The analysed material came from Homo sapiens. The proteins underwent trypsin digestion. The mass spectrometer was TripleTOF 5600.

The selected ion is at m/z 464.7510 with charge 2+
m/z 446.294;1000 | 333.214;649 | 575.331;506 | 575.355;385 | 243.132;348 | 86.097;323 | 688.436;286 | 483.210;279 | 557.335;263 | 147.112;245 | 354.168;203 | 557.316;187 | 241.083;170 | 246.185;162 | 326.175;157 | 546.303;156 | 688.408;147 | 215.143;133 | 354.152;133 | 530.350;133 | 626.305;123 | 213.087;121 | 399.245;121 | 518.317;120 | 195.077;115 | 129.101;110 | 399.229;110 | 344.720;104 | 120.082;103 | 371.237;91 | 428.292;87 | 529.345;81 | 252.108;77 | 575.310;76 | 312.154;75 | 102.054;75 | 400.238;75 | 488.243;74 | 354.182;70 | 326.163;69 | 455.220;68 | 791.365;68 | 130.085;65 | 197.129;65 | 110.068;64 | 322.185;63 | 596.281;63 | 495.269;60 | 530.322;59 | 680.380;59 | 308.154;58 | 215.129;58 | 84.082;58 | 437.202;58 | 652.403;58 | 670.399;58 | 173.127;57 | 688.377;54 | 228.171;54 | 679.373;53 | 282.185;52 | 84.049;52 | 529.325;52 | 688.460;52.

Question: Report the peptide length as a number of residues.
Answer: The peptide is 8 residues long.

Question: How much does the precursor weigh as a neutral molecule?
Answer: Computed: 927.487 Da. Method: (m/z − 1.00728) × 2.

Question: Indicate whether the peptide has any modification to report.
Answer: The answer is yes: cyclisation to pyroglutamate on the N-terminus.

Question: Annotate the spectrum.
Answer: 147.112: y1; 246.185: y2; 333.214: y3; 446.294: y4; 575.331: y5; 688.436: y6; 344.720: y6^2+; 241.083: b2; 354.168: b3; 483.210: b4; 596.281: b5; 129.101: y1-18; 130.085: y1-17; 228.171: y2-18; 428.292: y4-18; 215.143: y4-17^2+; 557.335: y5-18; 400.238: y7-18^2+; 213.087: a2; 326.175: a3; 243.132: int. EL; 84.082: Imm-K-17; 86.097: Imm-L/I; 102.054: Imm-E

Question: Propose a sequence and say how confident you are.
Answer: (-17.03)-QELELSVK (near certain)

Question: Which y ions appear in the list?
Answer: y1, y2, y3, y4, y5 and y6.

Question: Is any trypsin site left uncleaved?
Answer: No, none.

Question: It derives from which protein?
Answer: UTP--glucose-1-phosphate uridylyltransferase (UGP2, Q16851), residues 26 to 33.